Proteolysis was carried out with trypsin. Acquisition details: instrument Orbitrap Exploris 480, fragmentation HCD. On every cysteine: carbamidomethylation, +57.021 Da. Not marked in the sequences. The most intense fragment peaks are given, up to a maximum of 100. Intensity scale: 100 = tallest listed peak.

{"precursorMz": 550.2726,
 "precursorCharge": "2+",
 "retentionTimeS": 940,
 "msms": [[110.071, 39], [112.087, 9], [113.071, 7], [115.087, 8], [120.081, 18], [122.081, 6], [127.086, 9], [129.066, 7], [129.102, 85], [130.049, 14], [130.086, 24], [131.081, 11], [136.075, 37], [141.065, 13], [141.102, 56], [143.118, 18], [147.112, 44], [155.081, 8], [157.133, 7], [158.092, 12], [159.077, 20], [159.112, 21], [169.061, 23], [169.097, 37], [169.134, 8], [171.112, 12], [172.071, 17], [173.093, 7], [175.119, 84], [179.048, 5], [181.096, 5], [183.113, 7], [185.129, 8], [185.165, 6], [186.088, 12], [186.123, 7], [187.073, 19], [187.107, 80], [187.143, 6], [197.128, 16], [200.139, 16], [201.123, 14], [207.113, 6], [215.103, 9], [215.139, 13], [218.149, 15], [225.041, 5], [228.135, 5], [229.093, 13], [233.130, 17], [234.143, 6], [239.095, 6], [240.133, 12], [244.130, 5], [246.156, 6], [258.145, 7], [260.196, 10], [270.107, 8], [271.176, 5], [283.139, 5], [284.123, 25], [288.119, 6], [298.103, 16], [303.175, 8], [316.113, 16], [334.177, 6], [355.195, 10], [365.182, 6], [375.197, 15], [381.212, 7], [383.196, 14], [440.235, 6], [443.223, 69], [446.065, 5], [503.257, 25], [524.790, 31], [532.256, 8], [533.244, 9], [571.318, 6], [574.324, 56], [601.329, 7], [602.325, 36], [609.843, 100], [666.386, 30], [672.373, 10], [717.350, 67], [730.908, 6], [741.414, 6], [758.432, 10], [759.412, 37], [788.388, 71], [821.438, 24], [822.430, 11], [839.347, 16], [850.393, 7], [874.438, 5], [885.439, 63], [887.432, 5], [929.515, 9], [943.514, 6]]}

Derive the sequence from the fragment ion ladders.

The precursor at m/z 550.2726, charge 2+, has a neutral mass of 1098.531 Da.

y ions in order from the C-terminus, measured from water plus a proton (19.018):
y1 175.119: +156.101 = R
y3 375.197: +200.078 = maybe A + E; order not shown
y4 503.257: +128.060 = Q
y5 602.325: +99.068 = V
y6 717.350: +115.025 = D
y7 788.388: +71.038 = A
y8 885.439: +97.051 = P
Subtract the last y ion from the whole peptide (MH+): 214.10 = maybe D + V; order not shown

b series, N-terminal end first, starting from the mass of a proton (1.007):
b2 215.103: +214.096 = maybe D + V; order not shown
b4 383.196: +168.093 = maybe A + P; order not shown

These singly charged ions give only part of the sequence: <gap 214.096>PADVQ<gap 200.078>R.

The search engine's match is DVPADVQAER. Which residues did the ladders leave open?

DV accounts for the 214.096 gap (calc. 214.095).
AE accounts for the 200.078 gap (calc. 200.080).
Whole peptide: calculated 1098.531 Da, measured 1098.531.

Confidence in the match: 0.99
Fragment matches: imm(R-NH3) (112.09), y1-NH3 (158.09), y1 (175.12), a2 (187.11), b2 (215.10), internal-PAD (284.12), a4 (355.20), b4-H2O (365.18), y3 (375.20), b4 (383.20), y8²⁺ (443.22), y4 (503.26), y5 (602.33), y6 (717.35), y7 (788.39), y8 (885.44)
Another precursor seems to contribute: EGEIAVARPGQVHGAR (3+, m/z 549.63): b2 (187.07), y2 (246.16), y3 (303.18), b3 (316.11), y4 (440.24), y8 (821.44)